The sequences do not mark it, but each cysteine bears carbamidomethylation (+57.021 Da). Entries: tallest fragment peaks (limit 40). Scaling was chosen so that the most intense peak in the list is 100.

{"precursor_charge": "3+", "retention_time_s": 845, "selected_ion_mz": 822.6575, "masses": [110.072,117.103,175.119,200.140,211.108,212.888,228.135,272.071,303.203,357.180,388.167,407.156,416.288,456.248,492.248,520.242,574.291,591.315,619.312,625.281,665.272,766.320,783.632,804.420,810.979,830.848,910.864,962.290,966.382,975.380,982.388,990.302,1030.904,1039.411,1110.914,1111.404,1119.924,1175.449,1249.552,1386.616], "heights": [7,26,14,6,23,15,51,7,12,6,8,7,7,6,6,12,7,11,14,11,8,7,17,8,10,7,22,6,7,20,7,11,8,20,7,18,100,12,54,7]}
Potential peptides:
1. VQCEECNCHPLGSETSQCDR: 99%
Calculated mass: 2464.9464 Da
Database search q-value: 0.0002
Neutral mass: 2464.951 Da
Order not shown by the fragments: V1-Q2, N7-C8, P10-L11, S13-E14, S16-D19
Peak annotations: y(1) at 175.119 | y(5) at 665.272 | y(6) at 766.320 | y(8) at 982.388 | y(9) at 1039.411 | y(11) at 1249.552 | y(11)++ at 625.281 | y(12) at 1386.616 | y(14)++ at 830.848 | y(15)++ at 910.864 | y(16)++ at 975.380 | y(18)++ at 1119.924 | b(2) at 228.135 | b(3) at 388.167 | y(16)-H2O++ at 966.382 | y(17)-H2O++ at 1030.904 | y(18)-H2O++ at 1110.914 | y(18)-NH3++ at 1111.404 | y(19)-NH3++ at 1175.449 | b(2)-NH3 at 211.108 | a(2) at 200.140 | immonium H at 110.072

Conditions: Sampled organism(s): Danio rerio. Sample details: material: gastrointestinal tract. The peptides come from proteins digested with trypsin. The measurements used Q Exactive HF as the mass spectrometer and HCD for fragmentation.